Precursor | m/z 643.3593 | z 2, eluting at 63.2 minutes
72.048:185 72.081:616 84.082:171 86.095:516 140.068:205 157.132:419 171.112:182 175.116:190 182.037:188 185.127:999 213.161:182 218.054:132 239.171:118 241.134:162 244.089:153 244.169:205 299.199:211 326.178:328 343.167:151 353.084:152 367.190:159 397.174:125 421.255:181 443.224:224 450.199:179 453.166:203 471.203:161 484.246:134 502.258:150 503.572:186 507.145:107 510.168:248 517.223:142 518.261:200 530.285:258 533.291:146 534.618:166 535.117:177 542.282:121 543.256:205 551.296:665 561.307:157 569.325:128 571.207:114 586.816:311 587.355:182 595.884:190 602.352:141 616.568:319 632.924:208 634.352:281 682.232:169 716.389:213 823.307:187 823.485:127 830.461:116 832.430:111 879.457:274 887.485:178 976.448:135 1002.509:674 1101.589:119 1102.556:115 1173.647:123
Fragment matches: immonium V (72.08) | immonium L/I (86.10) | a2 (157.13) | y1 (175.12) | b2 (185.13) | y10-H2O 2+ (542.28) | y10 2+ (551.30) | b6 (569.33) | y11 2+ (586.82) | y5 (602.35) | prec-H2O 2+ (634.35) | y7 (830.46) | y8 (887.49) | y9 (1002.51) | y10 (1101.59)
Assignment: IAVN[+0.9840]GLDLNTVR - very strong
Modified residues: deamidation on N4; Precursor mass error: +0.2 ppm; Matched intensity: 39%; Source protein: non-reducing end alpha-L-arabinofuranosidase (L484_027934, W9SI03)

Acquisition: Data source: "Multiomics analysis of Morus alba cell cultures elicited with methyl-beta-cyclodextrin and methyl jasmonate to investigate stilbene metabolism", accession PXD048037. Sample from Morus alba. Protease for the digest: trypsin. Instrument: 6550 iFunnel Q-TOF LC/MS, CID.